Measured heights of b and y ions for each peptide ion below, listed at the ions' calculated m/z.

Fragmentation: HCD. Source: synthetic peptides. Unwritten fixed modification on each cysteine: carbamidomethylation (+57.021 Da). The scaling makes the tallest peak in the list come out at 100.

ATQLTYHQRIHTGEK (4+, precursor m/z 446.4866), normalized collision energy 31
147.113 | 32 y1; 173.092 | 36 b2; 217.616 | 1 y4(2+); 276.155 | 4 y2; 286.145 | 2 y5(2+); 333.177 | 14 y3; 369.200 | 10 y9(3+); 414.235 | 1 b4; 420.738 | 6 y7(2+); 423.555 | 13 y10(3+)
434.225 | 25 y4; 457.237 | 32 y11(3+); 472.235 | 1 b8(2+); 484.767 | 33 y8(2+); 494.932 | 47 y12(3+); 537.618 | 4 y13(3+); 546.278 | 4 b14(3+); 553.297 | 71 y9(2+); 571.283 | 15 y5; 634.828 | 50 y10(2+)
678.346 | 5 b6; 684.367 | 4 y6; 685.352 | 100 y11(2+); 725.881 | 2 b12(2+); 741.894 | 59 y12(2+); 805.924 | 3 y13(2+); 840.469 | 3 y7; 968.527 | 6 y8; 1105.586 | 2 y9

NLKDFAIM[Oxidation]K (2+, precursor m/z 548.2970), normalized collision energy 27
147.113 | 20 y1; 228.134 | 37 b2; 294.148 | 43 y2; 356.229 | 4 b3; 401.727 | 3 b7(2+); 407.232 | 11 y3; 434.733 | 73 y7(2+); 471.256 | 22 b4; 475.244 | 6 b8(2+); 478.269 | 12 y4
491.276 | 38 y8(2+); 618.325 | 6 b5; 625.338 | 31 y5; 689.362 | 18 b6; 740.365 | 91 y6; 802.446 | 35 b7; 868.460 | 100 y7; 949.481 | 12 b8; 981.544 | 3 y8

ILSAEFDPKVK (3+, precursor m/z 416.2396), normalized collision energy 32
147.113 | 24 y1; 227.175 | 12 b2; 236.168 | 22 y4(2+); 246.181 | 17 y2; 374.276 | 6 y3; 431.737 | 5 y7(2+); 467.256 | 3 y8(2+); 471.329 | 100 y4; 510.772 | 3 y9(2+); 586.356 | 12 y5
733.424 | 26 y6; 862.467 | 21 y7; 933.504 | 7 y8; 1020.536 | 4 y9

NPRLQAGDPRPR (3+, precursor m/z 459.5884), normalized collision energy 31
175.119 | 1 y1; 212.103 | 1 b2; 214.640 | 1 y3(2+); 263.166 | 100 y4(2+); 272.172 | 2 y2; 368.204 | 1 b3; 384.709 | 1 y7(2+); 481.288 | 1 b4; 505.281 | 1 y9(2+); 525.326 | 1 y4
553.297 | 1 b10(2+); 609.347 | 1 b5; 737.405 | 1 b7; 852.432 | 31 b8

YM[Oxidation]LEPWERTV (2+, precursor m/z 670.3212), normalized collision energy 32
311.106 | 37 b2; 375.235 | 7 y3; 394.208 | 3 y6(2+); 424.190 | 12 b3; 504.278 | 3 y4; 553.233 | 3 b4; 690.357 | 4 y5; 787.410 | 100 y6; 916.452 | 20 y7; 1029.536 | 49 y8
1176.572 | 2 y9

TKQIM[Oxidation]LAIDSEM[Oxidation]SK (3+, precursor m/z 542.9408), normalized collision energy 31
147.113 | 13 y1; 230.150 | 5 b2; 234.145 | 6 y2; 309.668 | 24 b5(2+); 358.208 | 5 b3; 366.210 | 16 b6(2+); 381.180 | 10 y3; 401.728 | 9 b7(2+); 413.187 | 3 y7(2+); 471.293 | 10 b4
510.223 | 8 y4; 597.255 | 42 y5; 618.328 | 43 b5; 712.282 | 100 y6; 731.412 | 30 b6; 802.449 | 39 b7; 825.366 | 72 y7; 896.403 | 15 y8; 1009.487 | 6 y9

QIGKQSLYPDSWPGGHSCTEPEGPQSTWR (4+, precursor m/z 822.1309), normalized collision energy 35
175.119 | 29 y1; 242.150 | 8 b2; 299.171 | 4 b3; 361.198 | 11 y2; 387.698 | 9 y6(2+); 427.266 | 3 b4; 462.246 | 11 y3; 529.257 | 7 y9(2+); 549.278 | 31 y4; 642.357 | 5 b6
677.337 | 18 y5; 755.441 | 5 b7; 774.389 | 26 y6; 831.411 | 79 y7; 918.504 | 5 b8; 941.910 | 29 y17(2+); 960.453 | 17 y8; 1057.506 | 100 y9; 1186.549 | 13 y10; 1287.596 | 12 y11
1447.627 | 12 y12; 1534.659 | 16 y13; 1882.814 | 4 y17

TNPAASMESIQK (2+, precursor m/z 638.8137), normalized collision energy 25
147.113 | 2 y1; 216.098 | 18 b2; 275.171 | 2 y2; 313.151 | 1 b3; 384.188 | 3 b4; 388.255 | 1 y3; 455.225 | 2 b5; 475.287 | 3 y4; 531.268 | 100 y10(2+); 542.257 | 1 b6
588.290 | 2 y11(2+); 604.330 | 5 y5; 735.371 | 4 y6; 802.340 | 1 b8; 822.403 | 14 y7; 893.440 | 16 y8; 964.477 | 6 y9; 1061.530 | 33 y10

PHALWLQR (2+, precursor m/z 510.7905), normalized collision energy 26
175.119 | 13 y1; 235.119 | 85 b2; 306.156 | 12 b3; 416.262 | 7 y3; 419.240 | 7 b4; 462.264 | 100 y7(2+); 602.341 | 22 y4; 715.425 | 27 y5; 786.462 | 90 y6; 923.521 | 8 y7

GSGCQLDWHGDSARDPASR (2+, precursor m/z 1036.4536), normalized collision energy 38
175.119 | 14 y1; 262.151 | 3 y2; 430.241 | 100 y4; 545.268 | 4 y5; 677.816 | 11 y12(2+); 718.282 | 3 b7; 859.438 | 6 y8; 1642.666 | 7 b15